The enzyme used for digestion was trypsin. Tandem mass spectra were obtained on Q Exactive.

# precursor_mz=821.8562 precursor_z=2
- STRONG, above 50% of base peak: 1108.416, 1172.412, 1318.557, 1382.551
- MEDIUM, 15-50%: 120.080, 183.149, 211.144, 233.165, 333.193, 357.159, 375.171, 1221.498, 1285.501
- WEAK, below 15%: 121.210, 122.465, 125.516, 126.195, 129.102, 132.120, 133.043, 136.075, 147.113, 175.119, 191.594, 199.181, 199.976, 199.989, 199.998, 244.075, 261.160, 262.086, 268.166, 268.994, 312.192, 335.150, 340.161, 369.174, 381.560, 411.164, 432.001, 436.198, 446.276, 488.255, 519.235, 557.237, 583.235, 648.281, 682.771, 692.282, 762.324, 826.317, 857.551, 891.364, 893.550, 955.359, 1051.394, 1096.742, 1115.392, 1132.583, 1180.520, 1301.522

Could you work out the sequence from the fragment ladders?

Precursor record: m/z 821.8562 | charge 2+ | neutral mass 1641.698 Da.

y-ion ladder, read starting at the C-terminus, from H2O plus a proton (19.018):
y1 175.119: +156.101 = R
y2 335.150: +160.031 = C(+57.02)
y3 436.198: +101.048 = T
y4 583.235: +147.037 = M(+15.99)
y6 826.317: +243.082 = perhaps D + Q, or E + N, or G + W (order unknown)
y7 955.359: +129.042 = E
y8 1115.392: +160.033 = C(+57.02)
y9 1172.412: +57.020 = G
y10 1285.501: +113.089 = L/I
y11 1382.551: +97.050 = P
End of the y ladder to MH+: 260.15 = perhaps F + L/I (order unknown)

So far the sequence reads <260.15>PLGC[+57.0215]E<243.082>M[+15.9949]TC[+57.0215]R, with masses in place of the unread parts. Each L may be isoleucine.

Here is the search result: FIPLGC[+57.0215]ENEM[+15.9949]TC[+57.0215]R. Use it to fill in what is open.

- FI: calculated 260.152, observed 260.15
- NE: calculated 243.086, observed 243.082
Total: 1641.695 Da calculated, 1641.698 Da from the precursor.

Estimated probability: 99%
Fragment matches:
120.080: immonium F
133.043: immonium C(cam)
175.119: y1
233.165: a2
261.160: b2
268.166: internal PLG
335.150: y2
436.198: y3
519.235: y4-CH4SO
557.237: internal PLGC[+57.0215]E
583.235: y4
648.281: y5-CH4SO
682.771: y11-H2O++
762.324: y6-CH4SO
826.317: y6
891.364: y7-CH4SO
955.359: y7
1051.394: y8-CH4SO
1108.416: y9-CH4SO
1115.392: y8
1172.412: y9
1221.498: y10-CH4SO
1285.501: y10
1318.557: y11-CH4SO
1382.551: y11